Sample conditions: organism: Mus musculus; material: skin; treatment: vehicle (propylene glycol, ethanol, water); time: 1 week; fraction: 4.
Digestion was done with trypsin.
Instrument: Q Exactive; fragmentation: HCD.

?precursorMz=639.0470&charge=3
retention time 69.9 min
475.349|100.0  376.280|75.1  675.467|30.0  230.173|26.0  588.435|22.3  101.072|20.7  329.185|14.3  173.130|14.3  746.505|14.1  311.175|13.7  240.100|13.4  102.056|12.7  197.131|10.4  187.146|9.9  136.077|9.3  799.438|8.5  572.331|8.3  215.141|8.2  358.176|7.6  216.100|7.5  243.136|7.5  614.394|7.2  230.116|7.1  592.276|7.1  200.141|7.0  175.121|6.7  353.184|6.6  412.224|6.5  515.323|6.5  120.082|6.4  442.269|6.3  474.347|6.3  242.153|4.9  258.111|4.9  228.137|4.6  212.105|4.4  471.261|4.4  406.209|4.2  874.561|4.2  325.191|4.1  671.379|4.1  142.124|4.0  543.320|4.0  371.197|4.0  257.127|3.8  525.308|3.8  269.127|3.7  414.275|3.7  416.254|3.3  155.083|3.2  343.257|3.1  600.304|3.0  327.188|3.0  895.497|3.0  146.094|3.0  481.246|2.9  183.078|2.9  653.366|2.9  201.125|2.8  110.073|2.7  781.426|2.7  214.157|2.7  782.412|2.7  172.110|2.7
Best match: ITNLTQQLEQASIVK[TMT6plex] (firm)
Calculated monoisotopic mass: 1914.0989 Da
Share of listed intensity explained: 83%
Bonds covered: 12 of 14
Observed mass: 1914.119 Da
Order not fixed by the main ion series: I1-T2, L8-E9
Fragment assignments: immonium Q 101.072, immonium E 102.056, internal-SI-CO 173.130, a2 187.146, b2-H2O 197.131, internal-NL-CO 200.141, internal-SI 201.125, internal-TQ-H2O 212.105, internal-QL-CO 214.157, b2 215.141, internal-TN 216.100, internal-NL 228.137, internal-TQ 230.116, tag ion 230.173, internal-EQ-H2O 240.100, internal-QL 242.153, internal-LE 243.136, internal-QQ 257.127, internal-EQ 258.111, b3-H2O 311.175, b3 329.185, internal-QLE-H2O 353.184, internal-TQQ 358.176, internal-QLE 371.197, y1 376.280, a4 414.275, b4 442.269, internal-LTQQ 471.261, y2 475.349, a5 515.323, b5-H2O 525.308, b5 543.320, y3 588.435, b6-H2O 653.366, b6 671.379, y4 675.467, y5 746.505, b7-H2O 781.426, b7-NH3 782.412, b7 799.438, y6 874.561, b8-NH3 895.497